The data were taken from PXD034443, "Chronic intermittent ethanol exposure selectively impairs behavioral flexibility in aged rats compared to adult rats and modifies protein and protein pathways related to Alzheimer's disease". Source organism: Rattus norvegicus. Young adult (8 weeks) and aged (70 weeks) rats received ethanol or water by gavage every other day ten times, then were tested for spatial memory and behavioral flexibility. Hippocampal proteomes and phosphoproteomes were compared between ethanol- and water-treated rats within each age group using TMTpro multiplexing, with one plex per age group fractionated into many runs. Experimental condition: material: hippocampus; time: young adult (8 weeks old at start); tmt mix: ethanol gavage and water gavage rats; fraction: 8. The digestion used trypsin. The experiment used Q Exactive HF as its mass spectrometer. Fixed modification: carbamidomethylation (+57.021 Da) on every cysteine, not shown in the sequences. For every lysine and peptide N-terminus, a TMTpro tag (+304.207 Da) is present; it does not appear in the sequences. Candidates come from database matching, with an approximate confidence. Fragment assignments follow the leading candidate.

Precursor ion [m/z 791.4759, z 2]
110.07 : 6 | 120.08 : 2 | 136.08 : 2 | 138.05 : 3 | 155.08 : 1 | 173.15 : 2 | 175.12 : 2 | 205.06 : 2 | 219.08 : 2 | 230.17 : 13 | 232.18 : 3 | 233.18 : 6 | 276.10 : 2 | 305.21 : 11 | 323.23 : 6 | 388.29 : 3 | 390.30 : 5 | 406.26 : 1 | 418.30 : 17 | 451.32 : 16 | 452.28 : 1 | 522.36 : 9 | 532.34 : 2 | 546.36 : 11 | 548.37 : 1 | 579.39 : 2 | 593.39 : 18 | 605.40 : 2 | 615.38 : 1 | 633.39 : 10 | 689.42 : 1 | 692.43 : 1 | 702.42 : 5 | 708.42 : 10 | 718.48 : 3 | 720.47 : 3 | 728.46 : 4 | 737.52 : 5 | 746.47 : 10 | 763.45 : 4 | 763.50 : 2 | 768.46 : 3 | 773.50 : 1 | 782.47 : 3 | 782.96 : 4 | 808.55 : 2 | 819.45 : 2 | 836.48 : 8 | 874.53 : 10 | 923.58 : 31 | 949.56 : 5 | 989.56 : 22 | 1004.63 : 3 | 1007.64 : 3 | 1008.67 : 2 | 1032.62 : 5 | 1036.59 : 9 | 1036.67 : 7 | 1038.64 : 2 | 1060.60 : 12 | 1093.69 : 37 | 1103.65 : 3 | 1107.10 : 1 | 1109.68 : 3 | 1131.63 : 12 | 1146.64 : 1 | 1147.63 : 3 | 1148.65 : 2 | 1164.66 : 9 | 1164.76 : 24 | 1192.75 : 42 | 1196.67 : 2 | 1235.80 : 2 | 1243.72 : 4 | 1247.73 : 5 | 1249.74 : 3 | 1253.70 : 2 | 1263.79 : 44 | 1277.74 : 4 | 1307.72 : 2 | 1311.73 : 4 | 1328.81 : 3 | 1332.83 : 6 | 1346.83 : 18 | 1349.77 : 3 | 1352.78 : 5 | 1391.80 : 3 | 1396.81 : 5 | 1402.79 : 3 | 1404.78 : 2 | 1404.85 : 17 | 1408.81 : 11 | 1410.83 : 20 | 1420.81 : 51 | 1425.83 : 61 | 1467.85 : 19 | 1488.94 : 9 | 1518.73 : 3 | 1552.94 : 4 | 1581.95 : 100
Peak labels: y1+ 451.32, y2+ 522.36, y3+ 593.39, y4+ 708.42, y5+ 836.48, y6+ 949.56, y7+ 1036.59, y8+ 1164.66, b1+ 418.30, b2+ 546.36, b3+ 633.39, b4+ 746.47, b5+ 874.53, b6+ 989.56, b7+ 1060.60, b8+ 1131.63, y5-NH3+ 819.45, y8-H2O+ 1146.64, y8-NH3+ 1147.63, b3-H2O+ 615.38, b4-H2O+ 728.46, a1+ 390.30, a3+ 605.40, a4+ 718.48, precursor-H2O++ 782.47, precursor-NH3++ 782.96, precursor+ 1581.95, tag ion 305.21
Plausible peptides:
- LQSLQDAAK (near certain, 99%)
Formula: C57[13C]14H122N14[15N]4O21
Organism: Rattus norvegicus
Precursor neutral mass: 1580.937 Da
Order taken from the database: none